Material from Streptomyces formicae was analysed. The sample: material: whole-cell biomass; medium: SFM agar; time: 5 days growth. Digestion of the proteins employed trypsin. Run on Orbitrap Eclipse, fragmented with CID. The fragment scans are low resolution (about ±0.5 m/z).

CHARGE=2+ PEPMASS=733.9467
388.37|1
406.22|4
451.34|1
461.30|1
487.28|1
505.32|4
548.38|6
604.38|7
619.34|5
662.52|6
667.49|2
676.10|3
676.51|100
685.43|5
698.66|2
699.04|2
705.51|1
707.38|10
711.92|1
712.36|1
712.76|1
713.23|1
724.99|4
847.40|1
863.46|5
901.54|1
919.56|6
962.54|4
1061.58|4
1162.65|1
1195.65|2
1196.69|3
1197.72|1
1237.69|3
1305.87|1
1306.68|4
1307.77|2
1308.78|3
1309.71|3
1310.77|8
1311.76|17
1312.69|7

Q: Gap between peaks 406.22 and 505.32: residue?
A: The gap equals 99.10 and corresponds to valine (V), which has a residue mass of 99.07.

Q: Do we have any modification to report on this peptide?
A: Yes. The peptide carries the following: a TMTpro tag on the N-terminus and a TMTpro tag on K6.

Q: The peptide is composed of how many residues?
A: The peptide has 7 residues.

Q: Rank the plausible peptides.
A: [+304.2071]-TVVEWK[+304.2071]P (confidence 99%)

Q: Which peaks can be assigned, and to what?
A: 406.22 b1, 487.28 b2-H2O, 505.32 b2, 548.38 y2, 604.38 b3, 676.51 b6++, 724.99 precursor-H2O++, 863.46 y4, 901.54 b5-H2O, 919.56 b5, 962.54 y5, 1061.58 y6

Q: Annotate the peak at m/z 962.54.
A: You are looking at y5 at m/z 962.54, which corresponds to the last 5 residues (VEWKP), charge 1+.

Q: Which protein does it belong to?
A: Acetoin dehydrogenase E1 component beta-subunit (KY5_1918c, A0A291Q603), residues 331 to 337.

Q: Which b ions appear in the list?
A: b1, b2, b3, b5 and b6.

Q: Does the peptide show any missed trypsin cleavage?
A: None were missed.